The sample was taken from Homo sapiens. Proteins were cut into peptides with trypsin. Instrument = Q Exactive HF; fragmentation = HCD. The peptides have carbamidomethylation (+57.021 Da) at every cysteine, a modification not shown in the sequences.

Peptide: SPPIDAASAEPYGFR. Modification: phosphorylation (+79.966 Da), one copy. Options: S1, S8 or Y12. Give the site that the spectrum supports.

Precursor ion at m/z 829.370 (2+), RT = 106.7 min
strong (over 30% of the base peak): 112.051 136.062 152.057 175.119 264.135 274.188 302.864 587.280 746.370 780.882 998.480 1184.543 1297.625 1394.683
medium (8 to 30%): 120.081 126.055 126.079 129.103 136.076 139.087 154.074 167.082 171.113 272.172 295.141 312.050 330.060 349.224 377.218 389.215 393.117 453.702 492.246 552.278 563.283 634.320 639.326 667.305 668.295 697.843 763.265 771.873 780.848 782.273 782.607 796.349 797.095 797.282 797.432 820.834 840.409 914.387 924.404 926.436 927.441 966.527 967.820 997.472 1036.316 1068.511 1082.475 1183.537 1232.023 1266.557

The modification is on S1: S(+79.97)PPIDAASAEPYGFR. When tested against y(8) at 926.436, y(9) at 997.472 and y(10) at 1068.511, the placement at S1 holds and the placement at S8 does not. ion(s): y(5) at 639.326, y(9) at 997.472 and y(10) at 1068.511 | fits: S1 | does not fit: Y12.

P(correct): 99%
Peak labels: {"120.081": "imm F", "136.076": "imm Y", "167.082": "b(2)-H3PO4", "175.119": "y(1)", "264.135": "b(3)-H3PO4", "377.218": "b(4)-H3PO4", "492.246": "b(5)-H3PO4", "563.283": "b(6)-H3PO4", "634.320": "b(7)-H3PO4", "639.326": "y(5)", "926.436": "y(8)", "997.472": "y(9)", "1068.511": "y(10)", "1183.537": "y(11)"}